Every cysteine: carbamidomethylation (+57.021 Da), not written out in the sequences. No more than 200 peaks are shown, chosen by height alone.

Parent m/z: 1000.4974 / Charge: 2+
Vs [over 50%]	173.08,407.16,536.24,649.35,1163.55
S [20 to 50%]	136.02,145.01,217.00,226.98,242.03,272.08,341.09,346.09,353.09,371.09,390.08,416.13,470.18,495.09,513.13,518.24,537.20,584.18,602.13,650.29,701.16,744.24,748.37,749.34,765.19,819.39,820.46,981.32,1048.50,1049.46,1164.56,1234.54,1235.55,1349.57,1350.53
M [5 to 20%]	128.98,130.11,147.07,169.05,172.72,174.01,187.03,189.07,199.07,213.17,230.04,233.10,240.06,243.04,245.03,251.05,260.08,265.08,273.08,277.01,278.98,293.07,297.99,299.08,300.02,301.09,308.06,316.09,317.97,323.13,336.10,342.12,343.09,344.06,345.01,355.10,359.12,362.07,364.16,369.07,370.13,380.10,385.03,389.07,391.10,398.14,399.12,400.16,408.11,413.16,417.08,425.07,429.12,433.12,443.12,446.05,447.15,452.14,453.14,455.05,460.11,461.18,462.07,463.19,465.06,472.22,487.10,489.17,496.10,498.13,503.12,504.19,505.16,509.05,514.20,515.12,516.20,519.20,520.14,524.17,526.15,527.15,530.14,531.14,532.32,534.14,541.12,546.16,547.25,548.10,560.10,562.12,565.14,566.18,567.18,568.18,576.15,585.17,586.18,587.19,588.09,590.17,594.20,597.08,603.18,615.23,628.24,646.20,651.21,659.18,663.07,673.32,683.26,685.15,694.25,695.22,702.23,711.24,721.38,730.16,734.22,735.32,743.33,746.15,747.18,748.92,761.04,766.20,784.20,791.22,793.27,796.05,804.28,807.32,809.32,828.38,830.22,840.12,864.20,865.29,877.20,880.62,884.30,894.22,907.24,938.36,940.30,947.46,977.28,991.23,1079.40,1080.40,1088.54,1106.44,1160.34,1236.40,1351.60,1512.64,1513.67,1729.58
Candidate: TAVSEYDADTQAVIEFLK
How sure: 0.99
Modifications: none
Elemental formula: C89H138N20O32
Monoisotopic mass: 1998.9786 Da
Precursor mass error: +0.8 ppm
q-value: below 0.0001
Protein: Carboxymethylenebutenolidase (Tery_0392, Q119G4)
Fragment assignments:
147.07 y1 +K
260.08 y2 +L
407.16 y3 +F
536.24 y4 +E
649.35 y5 +I
748.37 y6 +V
819.39 y7 +A
947.46 y8 +Q
1048.50 y9 +T
1163.55 y10 +D
1234.54 y11 +A
1349.57 y12 +D
1512.64 y13 +Y
173.08 b2 +TA
272.08 b3 +V
359.12 b4 +S
651.21 b6 +EY
766.20 b7 +D
128.98 y1-H2O
518.24 y4-H2O
341.09 b4-H2O
470.18 b5-H2O
145.01 a2
460.11 a5
809.32 a8
136.02 Imm-Y
408.11 y3 isotope
537.20 y4 isotope
650.29 y5 isotope
820.46 y7 isotope
1164.56 y10 isotope
1235.55 y11 isotope
1350.53 y12 isotope
1513.67 y13 isotope

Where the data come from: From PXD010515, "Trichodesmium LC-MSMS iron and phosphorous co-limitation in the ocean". Material from Trichodesmium erythraeum IMS101 was analysed. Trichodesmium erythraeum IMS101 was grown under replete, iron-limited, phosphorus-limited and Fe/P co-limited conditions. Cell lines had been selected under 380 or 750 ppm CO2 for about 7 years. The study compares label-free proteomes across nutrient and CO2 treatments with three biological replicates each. The peptides come from proteins digested with trypsin. Measurements were performed with Orbitrap Fusion as the instrument. Low-resolution MS/MS; allow 0.5 m/z on fragment masses.